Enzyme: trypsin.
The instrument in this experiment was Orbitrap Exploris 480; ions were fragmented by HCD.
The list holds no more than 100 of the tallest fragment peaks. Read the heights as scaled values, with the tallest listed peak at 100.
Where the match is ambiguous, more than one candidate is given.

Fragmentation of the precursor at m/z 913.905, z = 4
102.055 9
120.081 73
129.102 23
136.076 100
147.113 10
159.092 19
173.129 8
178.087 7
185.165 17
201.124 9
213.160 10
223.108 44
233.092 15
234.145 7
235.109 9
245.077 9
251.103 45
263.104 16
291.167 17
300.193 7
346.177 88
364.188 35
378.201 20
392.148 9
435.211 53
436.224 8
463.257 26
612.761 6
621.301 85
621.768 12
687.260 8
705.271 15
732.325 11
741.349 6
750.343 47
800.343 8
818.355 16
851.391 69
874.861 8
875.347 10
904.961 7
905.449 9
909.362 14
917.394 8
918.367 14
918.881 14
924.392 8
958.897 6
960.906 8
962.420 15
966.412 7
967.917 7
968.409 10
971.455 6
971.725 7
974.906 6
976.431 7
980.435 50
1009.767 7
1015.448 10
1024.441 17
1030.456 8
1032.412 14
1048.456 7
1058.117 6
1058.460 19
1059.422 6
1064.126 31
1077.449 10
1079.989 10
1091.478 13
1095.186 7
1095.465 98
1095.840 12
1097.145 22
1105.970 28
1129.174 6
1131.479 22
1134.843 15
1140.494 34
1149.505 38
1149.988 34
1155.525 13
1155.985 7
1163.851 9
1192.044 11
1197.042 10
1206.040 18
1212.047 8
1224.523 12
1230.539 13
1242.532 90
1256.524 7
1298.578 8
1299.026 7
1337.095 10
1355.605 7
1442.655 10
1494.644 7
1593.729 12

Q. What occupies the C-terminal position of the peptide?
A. Lysine [K].

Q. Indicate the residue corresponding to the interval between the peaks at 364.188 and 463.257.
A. The peaks are 99.069 apart, matching valine (V) with residue mass 99.068.

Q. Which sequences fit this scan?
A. YSLVYDSTQHNADVKDDGSDSIFDETEWGSGSK - 99%

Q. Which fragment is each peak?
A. {"immonium E": 102.055, "immonium F": 120.081, "y1-H2O": 129.102, "immonium Y": 136.076, "y1": 147.113, "immonium W": 159.092, "int(SL-CO)": 173.129, "int(LV-CO)": 185.165, "int(SL)": 201.124, "int(LV)": 213.160, "a2": 223.108, "b2-H2O": 233.092, "y2": 234.145, "int(FD-CO)": 235.109, "int(DE)": 245.077, "b2": 251.103, "int(FD)": 263.104, "y3": 291.167, "int(SLV)": 300.193, "b3-H2O": 346.177, "b3": 364.188, "y4": 378.201, "int(FDE)": 392.148, "b4": 463.257, "y11-H2O++": 612.761, "y6": 621.301, "y11++": 621.768, "y7-H2O": 732.325, "b6": 741.349, "y7": 750.343, "y8": 851.391, "y9-H2O": 962.420, "y18++": 966.412, "b17-NH3++": 967.917, "b26+++": 968.409, "b17++": 976.431, "y9": 980.435, "y28+++": 1009.767, "y19++": 1030.456, "b19++": 1048.456, "y29+++": 1064.126, "y10-H2O": 1077.449, "y20++": 1079.989, "y10": 1095.465, "y30+++": 1097.145, "b20++": 1105.970, "y31+++": 1134.843, "b31+++": 1140.494, "b21++": 1149.505, "y32+++": 1163.851, "b22-H2O++": 1197.042, "b22++": 1206.040, "y11-H2O": 1224.523, "y11": 1242.532, "y24++": 1298.578, "b24++": 1337.095, "y12": 1355.605, "y13": 1442.655, "b13": 1494.644, "b14": 1593.729}